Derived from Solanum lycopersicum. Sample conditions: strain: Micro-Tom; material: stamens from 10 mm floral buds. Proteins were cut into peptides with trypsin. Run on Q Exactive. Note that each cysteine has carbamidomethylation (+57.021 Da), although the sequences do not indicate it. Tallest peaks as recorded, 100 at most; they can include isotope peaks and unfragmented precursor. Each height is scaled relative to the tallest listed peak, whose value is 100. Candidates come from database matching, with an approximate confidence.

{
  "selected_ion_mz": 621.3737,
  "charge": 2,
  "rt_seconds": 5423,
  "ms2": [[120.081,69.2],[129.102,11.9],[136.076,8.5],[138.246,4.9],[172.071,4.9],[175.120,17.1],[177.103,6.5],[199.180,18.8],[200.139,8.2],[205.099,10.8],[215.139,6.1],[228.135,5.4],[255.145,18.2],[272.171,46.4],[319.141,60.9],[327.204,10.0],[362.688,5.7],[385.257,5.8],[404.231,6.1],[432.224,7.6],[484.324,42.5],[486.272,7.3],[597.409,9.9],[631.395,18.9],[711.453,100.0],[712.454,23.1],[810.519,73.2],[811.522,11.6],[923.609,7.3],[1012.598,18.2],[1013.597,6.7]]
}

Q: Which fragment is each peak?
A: y6 at 711.453 | y7 at 810.519 | immonium F at 120.081 | b3 at 319.141 | y2 at 272.171 | y4 at 484.324 | y6 isotope at 712.454 | y2-NH3 at 255.145 | y1 at 175.120 | y7 isotope at 811.522 | b2 at 205.099 | int NLV at 327.204 | y5 at 597.409 | int NL-CO at 200.139 | b4 at 432.224 | y8 at 923.609 | a2 at 177.103 | a4 at 404.231 | y3 at 385.257 | int NL at 228.135 | int GN at 172.071

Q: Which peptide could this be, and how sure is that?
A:
#1 FGNLVNLVIPR (0.99)

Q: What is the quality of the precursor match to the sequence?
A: Computed m/z 621.3719, giving +2.9 ppm error.

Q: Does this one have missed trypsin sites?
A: No missed cleavages.

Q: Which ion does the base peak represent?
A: That peak, m/z 711.453, is y6: the last 6 residues (NLVIPR), charge 1+.